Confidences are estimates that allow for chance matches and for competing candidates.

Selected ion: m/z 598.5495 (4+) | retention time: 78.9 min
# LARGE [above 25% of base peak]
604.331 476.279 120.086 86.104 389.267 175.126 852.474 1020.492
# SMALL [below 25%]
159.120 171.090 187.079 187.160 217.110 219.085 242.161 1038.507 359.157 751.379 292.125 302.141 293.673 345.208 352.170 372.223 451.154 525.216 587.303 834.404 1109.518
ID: SVDMGFFSGIQLAGETFQSTLR
Probability: 90%
Monoisotopic mass: 2390.1576 Da
Backbone bonds with an ion: 8 of 21
Residues whose order the peaks leave open: S1-D3, M4-L12, G14-E15, S19-L21
Fragment assignments: y5 604.331, y4 476.279, y1 175.126, y7 852.474, y9-H2O 1020.492, y9 1038.507, internal AGET 359.157, y6 751.379, internal FSG 292.125, b3 302.141, y5-H2O^2 293.673, y3-NH3 372.223, y5-NH3 587.303, y10 1109.518

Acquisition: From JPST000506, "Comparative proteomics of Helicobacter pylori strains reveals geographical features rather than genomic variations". Conditions of this sample: organism: Helicobacter pylori. Cleavage enzyme: trypsin.